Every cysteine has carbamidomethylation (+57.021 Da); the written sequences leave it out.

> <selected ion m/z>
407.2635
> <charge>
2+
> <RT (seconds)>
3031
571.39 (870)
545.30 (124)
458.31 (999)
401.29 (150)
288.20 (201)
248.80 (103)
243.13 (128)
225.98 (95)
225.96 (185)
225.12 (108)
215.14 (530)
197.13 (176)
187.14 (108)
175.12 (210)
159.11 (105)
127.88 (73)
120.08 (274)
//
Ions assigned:
175.12 → y1
215.14 → a2
225.12 → b2-H2O
243.13 → b2
288.20 → y2
401.29 → y3
458.31 → y4
571.39 → y5
Peptide: ELLGLLR
How sure: 0.50
Other contenders: ELLGILR 0.50
The sequence fits with Ile and with Leu.
Neutral mass: 812.512 Da

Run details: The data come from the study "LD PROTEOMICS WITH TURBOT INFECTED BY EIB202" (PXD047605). The biological material was derived from Scophthalmus maximus. Sample conditions: material: liver lipid droplets; time: 48 hours post-injection; treatment: PBS injection (control). The proteins underwent trypsin digestion. Mass spectrometer Q Exactive HF, fragmentation HCD.